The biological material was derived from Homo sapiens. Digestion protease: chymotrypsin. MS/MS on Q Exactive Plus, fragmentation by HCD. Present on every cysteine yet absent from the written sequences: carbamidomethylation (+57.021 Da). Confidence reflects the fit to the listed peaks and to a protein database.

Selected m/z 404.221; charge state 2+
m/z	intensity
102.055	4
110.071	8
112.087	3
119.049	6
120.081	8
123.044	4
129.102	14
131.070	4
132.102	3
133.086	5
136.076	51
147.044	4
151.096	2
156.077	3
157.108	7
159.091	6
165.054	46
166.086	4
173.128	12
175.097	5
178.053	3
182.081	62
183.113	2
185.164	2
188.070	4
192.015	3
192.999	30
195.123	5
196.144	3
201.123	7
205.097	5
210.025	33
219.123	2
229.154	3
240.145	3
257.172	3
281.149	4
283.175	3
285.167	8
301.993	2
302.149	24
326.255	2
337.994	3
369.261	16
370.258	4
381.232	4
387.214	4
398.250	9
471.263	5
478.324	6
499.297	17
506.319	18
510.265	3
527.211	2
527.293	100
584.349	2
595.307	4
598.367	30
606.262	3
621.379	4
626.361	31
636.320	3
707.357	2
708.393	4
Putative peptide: RLGAEVY
Confidence: about even, 45%
Alternatives: RIGAEVY (about even, 45%)
These differ only by I and L, which have the same mass.
Precursor neutral mass: 806.427 Da
Assigned peaks (first sequence):
182.08: y1
281.15: y2
398.25: b4
527.29: b5
626.36: b6
510.27: b5-NH3
370.26: a4
499.30: a5
598.37: a6
102.06: Imm-E
112.09: Imm-R-NH3
136.08: Imm-Y